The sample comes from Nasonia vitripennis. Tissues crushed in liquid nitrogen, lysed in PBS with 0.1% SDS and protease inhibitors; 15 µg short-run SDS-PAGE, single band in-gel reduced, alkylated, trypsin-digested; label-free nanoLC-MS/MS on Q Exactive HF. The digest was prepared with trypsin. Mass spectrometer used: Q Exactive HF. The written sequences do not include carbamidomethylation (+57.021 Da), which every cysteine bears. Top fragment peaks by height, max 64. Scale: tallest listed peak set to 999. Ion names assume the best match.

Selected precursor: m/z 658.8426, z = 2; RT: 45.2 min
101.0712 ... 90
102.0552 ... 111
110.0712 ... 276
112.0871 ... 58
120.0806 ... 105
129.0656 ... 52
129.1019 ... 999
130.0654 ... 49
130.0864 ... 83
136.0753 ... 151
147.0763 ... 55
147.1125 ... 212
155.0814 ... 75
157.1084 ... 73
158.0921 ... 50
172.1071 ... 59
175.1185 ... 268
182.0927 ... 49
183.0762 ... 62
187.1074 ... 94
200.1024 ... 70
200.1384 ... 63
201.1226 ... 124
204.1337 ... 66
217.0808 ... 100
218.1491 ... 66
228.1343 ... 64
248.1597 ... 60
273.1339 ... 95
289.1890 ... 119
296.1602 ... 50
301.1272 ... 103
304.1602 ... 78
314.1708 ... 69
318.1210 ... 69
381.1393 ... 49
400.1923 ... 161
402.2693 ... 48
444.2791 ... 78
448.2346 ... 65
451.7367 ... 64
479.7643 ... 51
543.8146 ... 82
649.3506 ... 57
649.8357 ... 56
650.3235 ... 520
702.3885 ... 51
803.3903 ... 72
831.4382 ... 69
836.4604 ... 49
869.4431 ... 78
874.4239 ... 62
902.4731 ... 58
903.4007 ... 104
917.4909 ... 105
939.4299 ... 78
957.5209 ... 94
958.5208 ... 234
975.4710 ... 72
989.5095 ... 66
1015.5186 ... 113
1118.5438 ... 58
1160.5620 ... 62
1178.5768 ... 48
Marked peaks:
- y(1), 175.12
- y(3), 448.23
- y(7), 917.49
- y(9), 1160.56
- b(3), 400.19
- b(7), 869.44
- y(1)-H2O, 157.11
- y(1)-NH3, 158.09
- y(2)-NH3, 318.12
- precursor-H2O²⁺, 649.84
- precursor-NH3²⁺, 650.32
- imm. Q, 101.07
- imm. E, 102.06
- imm. R-NH3, 112.09
Rank 1: RQDILNELCR (highly likely)
Chemical formula: C53H93N19O18S
Calculated mass: 1315.6667 Da
Matched intensity: 26%
Bonds covered: 4 of 9
Protein: Eukaryotic translation initiation factor 3 subunit E (A0A7M7G5Q9)
Neutral mass: 1315.671 Da
Residues the ladder does not order: Q2-D3, I4-E7, L8-C9
Further peaks fit a co-eluting peptide: QAESAENWIAAK, charge 2, m/z 659.32; its peaks: y(1) 147.11, b(2) 200.10, y(2) 218.15, y(4) 402.27, y(6) 702.39, y(7) 831.44, y(8) 902.47, y(10) 1118.54